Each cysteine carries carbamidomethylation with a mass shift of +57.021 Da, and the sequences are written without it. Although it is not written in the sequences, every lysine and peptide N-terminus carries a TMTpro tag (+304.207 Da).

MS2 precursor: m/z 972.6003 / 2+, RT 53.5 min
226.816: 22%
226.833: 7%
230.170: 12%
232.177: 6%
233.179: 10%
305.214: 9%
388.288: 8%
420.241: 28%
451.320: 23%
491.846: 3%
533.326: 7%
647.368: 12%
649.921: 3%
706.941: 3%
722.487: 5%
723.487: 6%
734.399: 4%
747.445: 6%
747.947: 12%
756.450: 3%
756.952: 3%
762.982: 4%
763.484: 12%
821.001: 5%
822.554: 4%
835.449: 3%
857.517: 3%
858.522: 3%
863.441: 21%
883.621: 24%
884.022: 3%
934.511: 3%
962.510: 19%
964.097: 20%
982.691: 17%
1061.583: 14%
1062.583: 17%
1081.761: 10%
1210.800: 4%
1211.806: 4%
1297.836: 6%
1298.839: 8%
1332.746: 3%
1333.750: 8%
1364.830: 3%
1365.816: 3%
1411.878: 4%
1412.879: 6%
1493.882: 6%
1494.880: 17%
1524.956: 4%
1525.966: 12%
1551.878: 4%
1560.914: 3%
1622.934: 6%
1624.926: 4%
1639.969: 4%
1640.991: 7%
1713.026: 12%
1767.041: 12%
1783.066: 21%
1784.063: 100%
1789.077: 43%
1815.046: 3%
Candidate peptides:
1. DLNSEVVKK, probability 99%
Modified residues: only the fixed ones | Theoretical neutral mass: 1943.1873 Da | Explained intensity: 39% | Bonds covered: 8 of 8 | Source protein: Disulfide interchange protein (Bd0789, Q6MPQ8) | Position in protein: 204-212 | Organism: Bdellovibrio bacteriovorus
Matched peaks:
420.241 b1
883.621 y2
451.320 y1
863.441 b5
962.510 b6
982.691 y3
1062.583 b7 iso1
1061.583 b7
647.368 b3
1081.761 y4
305.214 whole tag
1298.839 y6 iso1
533.326 b2
1412.879 y7 iso1
747.445 b8 2+
1297.836 y6
1493.882 b8
1411.878 y7
762.982 y8 2+
1524.956 y8
734.399 b4
1211.806 y5 iso1
1210.800 y5
934.511 a6
835.449 a5

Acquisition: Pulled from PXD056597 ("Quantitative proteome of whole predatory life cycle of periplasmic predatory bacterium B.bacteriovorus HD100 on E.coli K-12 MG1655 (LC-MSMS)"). Derived from Bdellovibrio bacteriovorus HD100. Sample details: strain: HD100 and K-12 MG1655; material: cell pellet; genotype: wild type; medium: Ca/HEPES buffer. Proteolytic enzyme: trypsin. Acquisition was done on Orbitrap Fusion Lumos.